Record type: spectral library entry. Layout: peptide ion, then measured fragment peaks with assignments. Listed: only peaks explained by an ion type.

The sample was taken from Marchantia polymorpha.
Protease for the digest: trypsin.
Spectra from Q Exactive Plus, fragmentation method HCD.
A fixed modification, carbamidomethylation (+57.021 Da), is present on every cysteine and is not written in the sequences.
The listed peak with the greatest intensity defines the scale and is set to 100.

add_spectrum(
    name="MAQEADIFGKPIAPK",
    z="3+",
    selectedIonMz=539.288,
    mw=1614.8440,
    peaks={
    101.071: (25, "imm(Q)"),
    104.053: (76, "imm(M)"),
    120.081: (100, "imm(F)"),
    129.102: (75, "y1-H2O"),
    130.086: (27, "y1-NH3"),
    147.112: (79, "y1"),
    175.089: (84, "a2"),
    203.084: (23, "b2"),
    244.165: (54, "y2"),
    315.202: (23, "y3"),
    525.337: (40, "y5"),
    643.356: (23, "y12++"),
    698.874: (32, "y13-NH3++"),
    710.453: (38, "y7"),
    742.900: (22, "y14++"),
    857.526: (34, "y8")
}
)
Posterior probability: 0.99

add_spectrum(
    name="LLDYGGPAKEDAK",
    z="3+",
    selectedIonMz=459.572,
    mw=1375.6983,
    peaks={
    102.055: (29, "imm(E)"),
    129.102: (90, "y1-H2O"),
    136.076: (84, "imm(Y)"),
    147.113: (52, "y1"),
    199.180: (100, "a2"),
    201.123: (40, "y2-NH3"),
    218.150: (79, "y2"),
    518.258: (43, "y10++"),
    575.773: (56, "y11++"),
    632.314: (33, "y12++"),
    872.449: (35, "y9")
}
)
Posterior probability: 0.99

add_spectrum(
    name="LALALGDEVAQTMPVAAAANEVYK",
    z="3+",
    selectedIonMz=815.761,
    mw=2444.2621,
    peaks={
    104.052: (41, "imm(M)"),
    136.075: (8, "imm(Y)"),
    147.112: (8, "y1"),
    157.133: (9, "a2"),
    169.132: (34, "internal PV-CO"),
    185.127: (23, "b2"),
    197.127: (26, "internal PV"),
    256.164: (7, "internal ALA"),
    268.164: (19, "internal PVA"),
    298.211: (19, "b3"),
    300.154: (8, "internal EVA"),
    310.174: (9, "y2"),
    339.200: (12, "internal PVAA"),
    341.251: (6, "a4"),
    369.247: (28, "b4"),
    482.330: (15, "b5"),
    566.799: (29, "y11++"),
    652.328: (10, "y5"),
    723.361: (20, "y6"),
    783.416: (9, "b8"),
    794.403: (18, "y7"),
    865.435: (30, "y8"),
    882.486: (19, "b9"),
    936.471: (47, "y9"),
    953.528: (13, "b10"),
    1035.534: (10, "y10"),
    1081.591: (7, "b11"),
    1132.592: (100, "y11"),
    1164.619: (17, "b12-H2O"),
    1182.623: (12, "b12")
}
)
Posterior probability: 0.99

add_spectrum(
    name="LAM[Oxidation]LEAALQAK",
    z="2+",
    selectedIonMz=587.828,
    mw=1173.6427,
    peaks={
    101.071: (18, "imm(Q)"),
    129.102: (29, "y1-H2O"),
    130.086: (17, "y1-NH3"),
    147.113: (26, "y1"),
    157.133: (32, "a2"),
    185.128: (41, "b2"),
    218.150: (27, "y2"),
    219.079: (19, "internal AM[Oxidation]"),
    233.131: (28, "internal M[Oxidation]L-CO"),
    261.126: (23, "internal M[Oxidation]L"),
    329.181: (16, "y3-NH3"),
    332.163: (63, "b3"),
    346.207: (17, "y3"),
    459.294: (20, "y4"),
    463.768: (28, "y9-CH4SO++"),
    495.765: (19, "y9++"),
    530.329: (21, "y5"),
    555.826: (26, "p-CH4SO++"),
    601.365: (68, "y6"),
    730.407: (72, "y7"),
    843.490: (100, "y8"),
    926.521: (15, "y9-CH4SO"),
    990.529: (27, "y9")
}
)
Posterior probability: 0.99